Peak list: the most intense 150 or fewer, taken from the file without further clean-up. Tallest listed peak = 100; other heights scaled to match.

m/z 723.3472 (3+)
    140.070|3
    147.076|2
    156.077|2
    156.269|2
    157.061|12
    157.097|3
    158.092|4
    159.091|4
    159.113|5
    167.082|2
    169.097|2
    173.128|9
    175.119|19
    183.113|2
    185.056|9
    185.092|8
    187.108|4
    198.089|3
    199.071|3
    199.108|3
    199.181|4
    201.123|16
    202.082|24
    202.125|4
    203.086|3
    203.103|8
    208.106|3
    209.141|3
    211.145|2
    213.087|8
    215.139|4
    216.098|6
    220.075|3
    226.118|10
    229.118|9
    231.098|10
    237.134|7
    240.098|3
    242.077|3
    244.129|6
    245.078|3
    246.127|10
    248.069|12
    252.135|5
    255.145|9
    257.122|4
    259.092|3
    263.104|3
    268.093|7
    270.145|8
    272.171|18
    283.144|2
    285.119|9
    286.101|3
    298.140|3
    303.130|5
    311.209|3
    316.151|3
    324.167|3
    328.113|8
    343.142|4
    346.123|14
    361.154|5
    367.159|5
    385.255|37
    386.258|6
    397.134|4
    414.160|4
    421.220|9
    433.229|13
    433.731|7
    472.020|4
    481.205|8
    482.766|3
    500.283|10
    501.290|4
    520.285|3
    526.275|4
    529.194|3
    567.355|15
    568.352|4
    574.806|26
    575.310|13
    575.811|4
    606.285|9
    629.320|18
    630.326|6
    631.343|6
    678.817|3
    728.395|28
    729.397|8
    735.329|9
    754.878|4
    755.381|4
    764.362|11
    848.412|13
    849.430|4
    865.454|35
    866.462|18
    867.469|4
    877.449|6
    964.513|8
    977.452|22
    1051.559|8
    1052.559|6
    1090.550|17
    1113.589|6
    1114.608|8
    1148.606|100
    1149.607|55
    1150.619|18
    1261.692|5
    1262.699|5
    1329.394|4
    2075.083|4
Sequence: SNTEDLSC(cam)LPSVHVEDIPR (confidence 0.99)
Modified residues: carbamidomethylation on C8
Calculated monoisotopic mass: 2167.0215 Da
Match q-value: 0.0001
Precursor neutral mass: 2167.020 Da
Assigned peaks: 175.119 = y1; 272.171 = y2; 385.255 = y3; 500.283 = y4; 629.320 = y5; 728.395 = y6; 865.454 = y7; 433.229 = y7++; 964.513 = y8; 482.766 = y8++; 1051.559 = y9; 526.275 = y9++; 1148.606 = y10; 574.806 = y10++; 1261.692 = y11; 631.343 = y11++; 754.878 = y13++; 202.082 = b2; 303.130 = b3; 158.092 = y1-NH3; 255.145 = y2-NH3; 185.056 = b2-NH3; 285.119 = b3-H2O; 286.101 = b3-NH3; 414.160 = b4-H2O; 529.194 = b5-H2O; 157.097 = int. PS-CO; 159.113 = int. SV-CO; 167.082 = int. PS-H2O; 169.097 = int. SV-H2O; 173.128 = int. LS-CO; 183.113 = int. LS-H2O; 185.092 = int. PS; 187.108 = int. SV; 198.089 = int. NT-H2O; 201.123 = int. LS; 203.103 = int. TE-CO; 209.141 = int. VH-CO; 211.145 = int. LP; 213.087 = int. TE-H2O; 216.098 = int. NT; 220.075 = int. SC(cam)-CO; 229.118 = int. DL; 231.098 = int. TE; 237.134 = int. VH; 245.078 = int. ED; 248.069 = int. SC(cam); 298.140 = int. DLS-H2O; 316.151 = int. DLS; 324.167 = int. SVH; 328.113 = int. TED-H2O; 343.142 = int. LSC(cam)-H2O; 346.123 = int. TED; 361.154 = int. LSC(cam); 421.220 = int. PSVH; 481.205 = int. HVED; 520.285 = int. PSVHV; 202.125 = int. LS 13C; 203.086 = b2 13C; 386.258 = y3 13C; 433.731 = y7++ 13C; 501.290 = y4 13C; 575.310 = y10++ 13C; 575.811 = y10++ 13C2; 630.326 = y5 13C; 729.397 = y6 13C; 755.381 = y13++ 13C; 866.462 = y7 13C; 867.469 = y7 13C2; 1052.559 = y9 13C; 1149.607 = y10 13C; 1150.619 = y10 13C2; 1262.699 = y11 13C
Likely co-fragmented peptide: GSVILELESQTDR/2 at m/z 723.88, with 244.129 = b3; 606.285 = y5; 735.329 = y6; 848.412 = y7; 977.452 = y8

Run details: The material is from Madurella mycetomatis. Recorded for this sample: strain: MM55; material: mycelia; treatment: iron limitation; time: 7 days; medium: iron-deplete yeast nitrogen base with glucose and glutamine, pH 6.5; extract: SDS lysate, FASP tryptic digest. Proteolysis: trypsin. Spectra were recorded on Q Exactive using HCD fragmentation.